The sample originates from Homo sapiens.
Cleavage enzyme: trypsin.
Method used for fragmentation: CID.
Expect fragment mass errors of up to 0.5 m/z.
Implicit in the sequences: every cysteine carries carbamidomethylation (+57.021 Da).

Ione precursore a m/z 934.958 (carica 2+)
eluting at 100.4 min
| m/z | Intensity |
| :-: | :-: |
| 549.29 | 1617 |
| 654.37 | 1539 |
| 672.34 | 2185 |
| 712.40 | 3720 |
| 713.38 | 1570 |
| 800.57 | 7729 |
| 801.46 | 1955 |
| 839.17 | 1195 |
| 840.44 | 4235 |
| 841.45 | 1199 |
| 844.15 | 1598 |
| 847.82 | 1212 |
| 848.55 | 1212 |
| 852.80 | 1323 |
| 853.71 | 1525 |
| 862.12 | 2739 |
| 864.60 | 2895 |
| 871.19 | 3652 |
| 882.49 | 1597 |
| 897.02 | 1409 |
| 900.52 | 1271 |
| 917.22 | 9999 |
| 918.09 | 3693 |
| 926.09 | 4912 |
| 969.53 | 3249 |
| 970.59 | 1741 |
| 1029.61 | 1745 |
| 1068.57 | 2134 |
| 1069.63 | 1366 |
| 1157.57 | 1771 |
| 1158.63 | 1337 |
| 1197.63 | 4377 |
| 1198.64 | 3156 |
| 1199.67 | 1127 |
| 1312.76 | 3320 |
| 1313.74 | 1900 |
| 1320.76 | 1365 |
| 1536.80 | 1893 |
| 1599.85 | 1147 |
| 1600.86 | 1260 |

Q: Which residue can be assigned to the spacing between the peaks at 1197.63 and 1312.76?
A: Observed 115.13, residue mass 115.03, matched to aspartate (D).

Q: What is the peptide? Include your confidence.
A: (+27.99)-LKGTEDEVEKYSESVK (high, 90%)

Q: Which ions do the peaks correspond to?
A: 549.29 y5; 654.37 b6-H2O; 672.34 b6; 712.40 y6; 713.38 y6 isotope; 800.57 y14++; 840.44 y7; 841.45 y7 isotope; 862.12 b15++; 864.60 y15++; 882.49 b8-H2O; 900.52 b8; 926.09 parent-H2O++; 969.53 y8; 970.59 y8 isotope; 1029.61 b9; 1068.57 y9; 1069.63 y9 isotope; 1157.57 b10; 1158.63 b10 isotope; 1197.63 y10; 1198.64 y10 isotope; 1312.76 y11; 1313.74 y11 isotope; 1320.76 b11; 1536.80 b13; 1599.85 y14; 1600.86 y14 isotope

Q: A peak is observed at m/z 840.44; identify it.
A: It is y7 at m/z 840.44: the last 7 residues (KYSESVK), charge 1+.

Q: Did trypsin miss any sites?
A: Total missed: 2 (after K2 and K10).

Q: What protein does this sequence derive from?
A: Tropomyosin beta chain (TPM2, P07951), residues 50 to 65.

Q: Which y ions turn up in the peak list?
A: y5, y6, y7, y8, y9, y10, y11, y14 and y15.